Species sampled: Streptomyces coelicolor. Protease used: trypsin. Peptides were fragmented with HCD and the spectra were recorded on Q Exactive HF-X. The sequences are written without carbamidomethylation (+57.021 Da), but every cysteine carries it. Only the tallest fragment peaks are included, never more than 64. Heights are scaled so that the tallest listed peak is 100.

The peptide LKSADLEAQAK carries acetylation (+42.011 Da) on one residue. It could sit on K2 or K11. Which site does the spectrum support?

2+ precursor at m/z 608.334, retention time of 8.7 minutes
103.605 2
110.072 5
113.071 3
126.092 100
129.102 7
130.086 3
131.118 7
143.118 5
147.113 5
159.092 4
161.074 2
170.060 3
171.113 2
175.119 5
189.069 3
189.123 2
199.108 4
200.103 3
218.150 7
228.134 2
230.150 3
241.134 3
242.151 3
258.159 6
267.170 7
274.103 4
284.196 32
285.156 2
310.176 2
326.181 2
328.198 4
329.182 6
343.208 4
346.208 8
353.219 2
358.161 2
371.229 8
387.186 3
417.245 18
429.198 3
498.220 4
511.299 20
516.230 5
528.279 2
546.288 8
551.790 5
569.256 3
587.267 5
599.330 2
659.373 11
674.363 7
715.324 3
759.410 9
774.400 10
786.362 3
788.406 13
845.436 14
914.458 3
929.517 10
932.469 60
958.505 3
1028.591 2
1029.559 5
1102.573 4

It sits on K2: LK[+42.0106]SADLEAQAK. b2 at 284.196, y4 at 417.245 and y9 at 932.469 will fit K2 but will not fit K11.

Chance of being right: 99%
Matched peaks: 126.092: Imm-K(ac)-NH3; 129.102: y1-H2O; 130.086: y1-NH3; 143.118: Imm-K(ac); 147.113: y1; 200.103: int. AQ; 218.150: y2; 267.170: b2-NH3; 274.103: int. SAD; 284.196: b2; 328.198: y3-H2O; 329.182: y3-NH3; 346.208: y3; 353.219: b3-H2O; 358.161: int. DLE; 371.229: b3; 387.186: int. SADL; 417.245: y4; 429.198: int. ADLE; 528.279: y5-H2O; 546.288: y5; 551.790: y10++; 599.330: precursor-H2O++; 659.373: y6; 774.400: y7; 845.436: y8; 914.458: y9-H2O; 932.469: y9; 1102.573: y10